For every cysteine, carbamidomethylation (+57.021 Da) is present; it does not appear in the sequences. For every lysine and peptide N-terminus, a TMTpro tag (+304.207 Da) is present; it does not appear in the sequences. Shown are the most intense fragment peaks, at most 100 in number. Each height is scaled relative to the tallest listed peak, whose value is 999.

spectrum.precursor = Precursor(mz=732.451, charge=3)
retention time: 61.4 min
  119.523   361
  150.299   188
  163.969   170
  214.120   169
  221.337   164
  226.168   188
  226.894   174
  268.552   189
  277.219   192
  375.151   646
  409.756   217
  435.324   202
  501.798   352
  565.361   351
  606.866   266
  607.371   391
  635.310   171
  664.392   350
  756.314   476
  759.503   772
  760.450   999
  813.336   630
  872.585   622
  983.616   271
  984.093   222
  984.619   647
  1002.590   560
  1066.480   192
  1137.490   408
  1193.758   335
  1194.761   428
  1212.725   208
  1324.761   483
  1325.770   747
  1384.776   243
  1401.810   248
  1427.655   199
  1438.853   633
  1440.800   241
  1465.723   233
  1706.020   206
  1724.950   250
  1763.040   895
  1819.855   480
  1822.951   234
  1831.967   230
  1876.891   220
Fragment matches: y3 +GGK at 565.361 | y6++ +PGV at 409.756 | y8 +PS at 1002.590 | y8++ at 501.798 | y10 +PL at 1212.725 | y10++ at 606.866 | z11 at 1324.761 | b6 at 983.616 | b8 +PL at 1193.758 | c1 +L at 435.324 | c4 +QPV at 759.503 | c5 +L at 872.585 | z11+H at 1325.770 | z12+H at 1438.853 | z15+H at 1763.040 | int GVG at 214.120 | y10++ iso1 at 607.371 | b8 iso1 at 1194.761
Candidate: LQPVLQPLPSPGVGGK (high, 90%)
Formula: C89[13C]14H173N21[15N]4O26
Calculated mass: 2194.3335 Da
Intensity explained: 46%
Cleavages seen: 7 of 15
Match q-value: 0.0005
Precursor neutral mass: 2194.331 Da

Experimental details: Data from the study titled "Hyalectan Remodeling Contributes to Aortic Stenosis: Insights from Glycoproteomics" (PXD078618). Sample source (organism): Homo sapiens. Sample conditions: material: aortic valve leaflet; extract: guanidine HCl extract, glycopeptide enriched (HILIC-Z); multiplexed groups: control valve, noncalcified and calcified regions of diseased valve, pooled reference. Proteolytic enzyme: trypsin. The peptide ions were fragmented by EThcD; the mass spectrometer was Orbitrap Ascend.